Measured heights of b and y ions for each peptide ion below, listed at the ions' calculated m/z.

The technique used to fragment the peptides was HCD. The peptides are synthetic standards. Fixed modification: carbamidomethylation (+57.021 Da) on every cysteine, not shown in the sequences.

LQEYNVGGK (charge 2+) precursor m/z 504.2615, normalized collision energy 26
147.113;1 y1
204.134;2 y2
242.150;40 b2
261.156;13 y3
319.169;1 y6(2+)
360.224;5 y4
371.193;6 b3
447.719;10 y8(2+)
474.267;7 y5
534.256;1 b4
637.330;21 y6
648.299;1 b5
747.367;1 b6
766.373;100 y7
804.389;1 b7
861.410;1 b8
894.432;11 y8

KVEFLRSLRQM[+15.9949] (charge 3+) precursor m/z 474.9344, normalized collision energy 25
166.053;3 y1
228.171;4 b2
294.112;1 y2
357.213;1 b3
387.237;2 b6(2+)
403.719;1 y6(2+)
430.753;1 b7(2+)
450.213;1 y3
460.261;3 y7(2+)
504.282;1 b4
533.795;12 y8(2+)
563.297;1 y4
565.346;1 b9(2+)
598.316;81 y9(2+)
629.375;1 b10(2+)
647.850;100 y10(2+)
650.329;1 y5

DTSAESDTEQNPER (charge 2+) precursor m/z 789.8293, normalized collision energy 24
175.119;10 y1
217.082;17 b2
304.114;12 b3
304.162;4 y2
375.151;28 b4
401.214;100 y3
504.194;50 b5
515.257;58 y4
538.236;4 y9(2+)
591.226;18 b6
602.757;9 y10(2+)
638.276;13 y11(2+)
643.316;29 y5
681.792;40 y12(2+)
706.253;13 b7
732.316;3 y13(2+)
772.358;41 y6
807.300;13 b8
873.406;26 y7
936.343;11 b9
988.433;37 y8
1064.401;15 b10
1075.465;95 y9
1178.444;24 b11
1204.508;51 y10
1275.545;18 y11
1362.577;9 y12

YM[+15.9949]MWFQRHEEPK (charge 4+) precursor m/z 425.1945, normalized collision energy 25
147.113;46 y1
244.166;81 y2
311.106;20 b2
398.209;4 y6(2+)
419.544;32 y9(3+)
442.146;10 b3
442.523;5 b9(3+)
462.238;37 y7(2+)
463.224;100 y10(3+)
485.538;23 b10(3+)
502.251;7 y4
512.236;99 y11(3+)
517.888;4 b11(3+)
535.773;70 y8(2+)
628.812;85 y9(2+)
663.281;5 b9(2+)
694.332;13 y10(2+)
727.803;12 b10(2+)

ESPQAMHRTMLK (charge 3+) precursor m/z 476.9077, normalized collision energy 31
147.113;30 y1
217.082;11 b2
260.197;8 y2
324.697;4 y5(2+)
391.237;2 y3
458.746;20 y7(2+)
492.285;3 y4
494.265;59 y8(2+)
558.294;35 y9(2+)
606.821;100 y10(2+)
641.805;5 b11(2+)
648.386;5 y5
650.337;7 y11(2+)
785.445;10 y6
916.486;5 y7
987.523;12 y8
1115.581;3 y9

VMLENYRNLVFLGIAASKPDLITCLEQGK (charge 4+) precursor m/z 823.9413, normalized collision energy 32
147.113;22 y1
204.134;20 y2
231.116;46 b2
231.121;46 y4(2+)
332.193;22 y3
344.200;10 b3
418.203;6 y7(2+)
461.235;20 y4
510.750;25 b8(2+)
567.292;63 b9(2+)
574.320;17 y5
616.826;23 b10(2+)
637.326;10 y11(2+)
690.361;16 b11(2+)
701.374;19 y12(2+)
734.350;23 y6
744.890;10 y13(2+)
746.903;8 b12(2+)
775.413;19 b13(2+)
780.409;31 y14(2+)
796.438;16 y22(3+)
815.927;49 y15(2+)
835.398;49 y7
872.469;23 y16(2+)
900.980;100 y17(2+)
948.482;16 y8
957.522;23 y18(2+)
1020.493;28 b8
1021.550;30 y27(3+)
1031.056;25 y19(2+)
1061.566;15 y9
1133.577;26 b9
1232.646;38 b10
1273.646;86 y11
1379.714;22 b11

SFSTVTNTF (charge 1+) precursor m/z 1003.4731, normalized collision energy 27
166.086;5 y1
235.108;98 b2
267.134;65 y2
322.140;39 b3
381.177;18 y3
423.187;79 b4
482.225;76 y4
522.256;94 b5
581.293;26 y5
623.304;92 b6
682.341;13 y6
737.346;31 b7
769.373;10 y7
838.394;100 b8

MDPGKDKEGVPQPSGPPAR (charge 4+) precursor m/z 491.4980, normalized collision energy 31
175.119;16 y1
220.634;16 y4(2+)
246.156;3 y2
247.075;49 b2
341.188;43 y7(2+)
343.209;42 y3
385.522;10 b11(3+)
440.262;40 y4
453.743;5 y9(2+)
497.283;81 y5
529.253;5 b10(2+)
577.779;2 b11(2+)
584.315;52 y6
641.808;14 b12(2+)
681.368;100 y7
772.366;2 b7
809.426;2 y8
1057.498;10 b10

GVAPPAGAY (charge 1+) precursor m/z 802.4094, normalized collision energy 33
157.097;1 b2
182.081;1 y1
228.134;3 b3
253.118;1 y2
310.140;1 y3
325.187;2 b4
381.177;1 y4
422.240;2 b5
478.230;17 y5
493.277;2 b6
550.298;4 b7
575.282;100 y6
621.336;3 b8
646.320;5 y7

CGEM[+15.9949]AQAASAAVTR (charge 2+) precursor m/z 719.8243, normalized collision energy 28
175.119;9 y1
218.059;13 b2
276.167;28 y2
347.102;38 b3
375.235;19 y3
446.272;20 y4
494.137;33 b4
517.309;19 y5
546.777;6 y11(2+)
565.174;27 b5
604.341;59 y6
611.298;4 y12(2+)
675.378;75 y7
693.233;21 b6
746.416;100 y8
764.270;16 b7
835.307;10 b8
874.474;73 y9
922.339;3 b9
945.511;57 y10
993.376;4 b10
1064.414;4 b11
1092.547;25 y11
1163.482;4 b12
1221.589;4 y12
1278.611;1 y13